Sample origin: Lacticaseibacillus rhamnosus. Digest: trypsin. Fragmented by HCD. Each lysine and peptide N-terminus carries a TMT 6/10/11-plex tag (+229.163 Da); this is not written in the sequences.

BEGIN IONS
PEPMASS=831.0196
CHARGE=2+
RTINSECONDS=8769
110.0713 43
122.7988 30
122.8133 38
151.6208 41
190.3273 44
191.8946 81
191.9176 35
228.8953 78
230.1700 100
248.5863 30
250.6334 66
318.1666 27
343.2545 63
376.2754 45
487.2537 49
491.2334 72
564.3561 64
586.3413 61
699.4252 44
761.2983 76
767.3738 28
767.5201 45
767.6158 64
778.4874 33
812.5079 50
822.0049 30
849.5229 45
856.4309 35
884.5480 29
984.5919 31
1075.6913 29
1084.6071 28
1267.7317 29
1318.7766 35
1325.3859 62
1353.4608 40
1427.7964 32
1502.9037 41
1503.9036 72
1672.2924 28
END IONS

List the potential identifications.
INELLATISTK 99%

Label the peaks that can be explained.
[(230.1700, "whole tag"), (343.2545, "b1"), (376.2754, "y1"), (564.3561, "y3"), (586.3413, "b3"), (699.4252, "b4"), (778.4874, "y5"), (812.5079, "b5"), (822.0049, "prec-H2O++"), (849.5229, "y6"), (984.5919, "b7"), (1075.6913, "y8"), (1318.7766, "y10")]

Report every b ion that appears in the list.
b1, b3, b4, b5 and b7.